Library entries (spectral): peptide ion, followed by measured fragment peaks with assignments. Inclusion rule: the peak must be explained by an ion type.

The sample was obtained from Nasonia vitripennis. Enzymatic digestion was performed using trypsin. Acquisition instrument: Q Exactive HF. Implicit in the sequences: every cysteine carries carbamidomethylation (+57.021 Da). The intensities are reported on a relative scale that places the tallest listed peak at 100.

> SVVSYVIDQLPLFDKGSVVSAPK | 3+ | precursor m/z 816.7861
187.107 (80) b_2+, 213.160 (5) int(VI), 223.107 (8) int(SY-CO)
226.155 (6) y_2-H2O+, 235.144 (7) int(YV-CO), 244.093 (12) int(DQ)
244.129 (5) int(DK), 244.165 (41) y_2+, 251.103 (13) int(SY)
263.139 (6) int(YV), 268.164 (4) b_3-H2O+, 286.176 (33) b_3+
315.202 (6) y_3+, 332.160 (17) int(VSY-H2O), 350.170 (24) int(VSY)
355.198 (17) b_4-H2O+, 357.174 (21) int(IDQ), 373.207 (10) b_4+
402.234 (11) y_4+, 449.241 (7) int(VVSY), 456.245 (9) int(VIDQ)
463.255 (5) int(SYVI), 470.257 (8) int(IDQL), 473.239 (7) int(PLFD)
518.260 (17) b_5-H2O+, 536.271 (4) b_5+, 601.337 (4) int(PLFDK)
617.327 (4) b_6-H2O+, 635.337 (4) b_6+, 672.878 (45) y_13++
729.419 (8) y_14++, 729.923 (8) y_14++ isotope, 744.423 (12) y_8+
784.944 (8) y_15-NH3++, 785.440 (9) y_15-NH3++ isotope, 793.452 (9) y_15++
850.963 (26) y_16++, 872.516 (10) y_9+, 907.505 (47) y_17++
957.039 (24) y_18++, 987.546 (12) y_10+, 1038.570 (9) y_19++
1039.073 (17) y_19++ isotope, 1082.087 (23) y_20++, 1134.611 (9) y_11+
1344.751 (100) y_13+, 1457.825 (12) y_14+, 1700.928 (7) y_16+
Match confidence: 99%

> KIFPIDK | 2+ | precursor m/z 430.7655
70.066 (7) P immonium, 84.081 (39) K-NH3 immonium, 86.097 (44) L/I immonium
101.107 (2) a_1+, 120.081 (6) F immonium, 129.102 (100) y_1-H2O+
130.086 (9) y_1-NH3+, 147.112 (17) y_1+, 225.160 (3) b_2-NH3+
242.184 (1) b_2+, 244.130 (3) y_2-H2O+, 262.139 (6) y_2+
326.170 (2) int(PID), 358.214 (1) int(IFP), 372.227 (1) b_3-NH3+
389.255 (1) b_3+, 422.250 (6) p-NH3++, 472.274 (13) y_4+
619.341 (10) y_5+
Match confidence: 95%

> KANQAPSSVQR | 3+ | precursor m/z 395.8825
84.045 (23) Q-NH3 immonium, 84.081 (28) K-NH3 immonium, 101.071 (5) Q immonium
157.096 (5) int(PS-CO), 175.120 (22) y_1+, 185.092 (5) int(PS)
221.624 (18) b_4++, 286.152 (6) y_2-NH3+, 303.178 (14) y_2+
314.181 (5) b_3+, 337.185 (31) y_6++, 402.245 (19) y_3+
425.216 (38) b_4-NH3+, 442.242 (44) b_4+, 489.277 (33) y_4+
496.251 (16) b_5-NH3+, 513.277 (18) b_5+, 558.299 (5) y_5-H2O+
576.313 (48) y_5+, 655.356 (29) y_6-H2O+, 656.345 (7) y_6-NH3+
673.365 (100) y_6+
Match confidence: 99%

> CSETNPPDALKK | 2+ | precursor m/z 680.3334
102.055 (2) E immonium, 129.102 (33) y_1-H2O+, 130.087 (8) y_1-NH3+
133.043 (11) a_1+, 147.112 (16) y_1+, 213.086 (2) int(PD)
216.097 (2) int(TN), 220.074 (13) a_2+, 230.059 (12) b_2-H2O+
248.069 (21) b_2+, 275.206 (9) y_2+, 310.140 (3) int(PPD)
349.117 (2) a_3+, 359.101 (22) b_3-H2O+, 377.112 (23) b_3+
381.178 (2) int(PPDA), 384.732 (1) y_7++, 388.295 (2) y_3+
459.331 (7) y_4+, 460.150 (12) b_4-H2O+, 478.162 (10) b_4+
494.263 (7) int(PPDAL), 547.797 (2) y_10-H2O++, 574.192 (12) b_5-H2O+
574.359 (2) y_5+, 575.182 (2) b_5-NH3+, 592.201 (8) b_5+
622.354 (14) int(PPDALK), 671.319 (6) p-H2O++, 671.824 (15) p-NH3++
750.454 (5) y_7-H2O+, 768.460 (100) y_7+, 865.482 (5) y_8-NH3+
882.504 (23) y_8+, 966.533 (2) y_9-NH3+, 983.552 (19) y_9+
1085.456 (1) b_10+, 1094.593 (4) y_10-H2O+, 1112.591 (10) y_10+
1199.624 (2) y_11+
Match confidence: 99%